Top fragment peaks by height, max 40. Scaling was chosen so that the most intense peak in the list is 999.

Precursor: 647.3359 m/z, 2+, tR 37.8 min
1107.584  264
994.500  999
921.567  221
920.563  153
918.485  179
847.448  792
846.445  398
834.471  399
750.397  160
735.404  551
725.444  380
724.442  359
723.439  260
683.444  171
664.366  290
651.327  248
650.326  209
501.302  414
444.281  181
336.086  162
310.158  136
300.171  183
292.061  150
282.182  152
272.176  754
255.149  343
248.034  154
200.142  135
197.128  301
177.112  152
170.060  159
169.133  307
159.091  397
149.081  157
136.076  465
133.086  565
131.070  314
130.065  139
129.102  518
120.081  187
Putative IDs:
1. WLC(+57.02)VAYGPSIK, probability 99%
Modifications: carbamidomethylation on C3 | Molecular formula: C61H92N14O15S | Calculated mass: 1292.6587 Da | Matched intensity: 43% | Bond coverage: 7 of 10 | Protein's organism: Drosophila melanogaster | Peptide ends: one end was not made by the enzyme
Labelled peaks:
- y1-H2O, 129.102
- Y immonium, 136.076
- W immonium, 159.091
- a2, 272.176
- b2, 300.171
- y4, 444.281
- y5, 501.302
- y6, 664.366
- y7, 735.404
- y8, 834.471
- y9, 994.500
- y10, 1107.584

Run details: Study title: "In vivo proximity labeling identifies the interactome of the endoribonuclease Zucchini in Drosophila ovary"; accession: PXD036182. The analysed material came from Drosophila melanogaster. Recorded for this sample: material: ovary; extract: streptavidin-enriched biotinylated peptides. Digestion protease: trypsin. Instrument: Orbitrap Eclipse, HCD.